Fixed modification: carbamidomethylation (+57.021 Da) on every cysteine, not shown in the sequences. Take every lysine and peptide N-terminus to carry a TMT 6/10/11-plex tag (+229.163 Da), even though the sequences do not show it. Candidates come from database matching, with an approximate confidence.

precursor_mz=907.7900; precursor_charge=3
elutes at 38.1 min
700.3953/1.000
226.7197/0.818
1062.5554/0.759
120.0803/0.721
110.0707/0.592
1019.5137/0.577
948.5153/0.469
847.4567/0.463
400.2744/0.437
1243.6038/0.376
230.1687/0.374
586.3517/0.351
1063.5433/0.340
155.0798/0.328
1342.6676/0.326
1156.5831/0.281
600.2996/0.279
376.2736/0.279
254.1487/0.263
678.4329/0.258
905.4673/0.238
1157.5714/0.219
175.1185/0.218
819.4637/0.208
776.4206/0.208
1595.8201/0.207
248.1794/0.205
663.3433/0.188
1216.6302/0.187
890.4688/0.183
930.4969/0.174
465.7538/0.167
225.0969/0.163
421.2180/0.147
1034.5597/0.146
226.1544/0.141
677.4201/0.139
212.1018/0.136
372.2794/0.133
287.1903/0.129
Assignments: y1 +R = 175.1185; b1 +G = 287.1903; b2 +I = 400.2744; b3 +W = 586.3517; b4 +N = 700.3953; b5 +F = 847.4567; b6 +T = 948.5153; b7 +N = 1062.5554; b9 +PG = 1216.6302; y3-CH4SO = 421.2180; y5-CH4SO = 663.3433; y6-CH4SO = 776.4206; y7-CH4SO = 905.4673; y8-CH4SO = 1019.5137; y9-CH4SO = 1156.5831; y10-CH4SO = 1243.6038; y11-CH4SO = 1342.6676; y14-CH4SO = 1595.8201; b6-H2O = 930.4969; a2 = 372.2794; a5 = 819.4637; a7 = 1034.5597; internal PG = 155.0798; internal NP = 212.1018; internal SH = 225.0969; internal PGV = 254.1487; Imm-H = 110.0707; Imm-F = 120.0803; intact tag = 230.1687; b7 M+1 = 1063.5433; y9-CH4SO M+1 = 1157.5714
Proposed peptides:
- GIWNFTNPGVVSHNEILEM[Oxidation]YR | very likely
Modified residues: oxidation on M19
Chemical formula: C120[13C]4H186N31[15N]O35S
Calculated monoisotopic mass: 2720.3584 Da
Matched intensity: 81%
Backbone bonds with an ion: 9 of 20
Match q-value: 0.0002
From protein: Trifunctional UDP-glucose 4,6-dehydratase/UDP-4-keto-6-deoxy-D-glucose 3,5-epimerase/UDP-4-keto-L-rhamnose-reductase RHM1 (RHM1, Q9SYM5)
Residues: 589-609
Organism: Arabidopsis thaliana
Stretches of unproven order: P8-G9, V10-Y20

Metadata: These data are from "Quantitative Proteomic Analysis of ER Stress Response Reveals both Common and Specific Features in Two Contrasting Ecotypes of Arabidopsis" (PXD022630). The biological source of the sample is Arabidopsis thaliana. Sample details: material: whole seedlings. Peptides were produced with trypsin as the protease. Instrument: Q Exactive (fragmentation by HCD).